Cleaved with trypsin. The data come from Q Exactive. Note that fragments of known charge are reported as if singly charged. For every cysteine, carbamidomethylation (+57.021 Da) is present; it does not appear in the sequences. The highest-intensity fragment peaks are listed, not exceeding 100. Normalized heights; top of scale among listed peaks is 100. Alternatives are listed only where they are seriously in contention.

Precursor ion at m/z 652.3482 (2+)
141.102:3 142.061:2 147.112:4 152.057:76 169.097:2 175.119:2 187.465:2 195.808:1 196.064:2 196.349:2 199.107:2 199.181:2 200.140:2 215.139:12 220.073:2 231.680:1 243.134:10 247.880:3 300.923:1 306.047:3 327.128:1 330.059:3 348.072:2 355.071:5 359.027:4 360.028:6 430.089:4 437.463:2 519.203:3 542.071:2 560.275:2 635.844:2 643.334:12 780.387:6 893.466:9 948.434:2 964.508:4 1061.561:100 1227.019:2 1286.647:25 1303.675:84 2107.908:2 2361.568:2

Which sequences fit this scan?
{"LEPALNEYNIK": 0.99}

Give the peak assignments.
147.112 = y1 | 780.387 = y6 | 893.466 = y7 | 964.508 = y8 | 1061.561 = y9 | 243.134 = b2 | 215.139 = a2

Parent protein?
RNA-directed RNA polymerase (ego-1, G5EBQ3), residues 34 to 44.

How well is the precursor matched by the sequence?
A theoretical m/z of 652.3483 puts the error at -0.1 ppm.

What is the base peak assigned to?
The signal at m/z 1061.561 corresponds to y9, namely the last 9 residues (PALNEYNIK), charge 1+.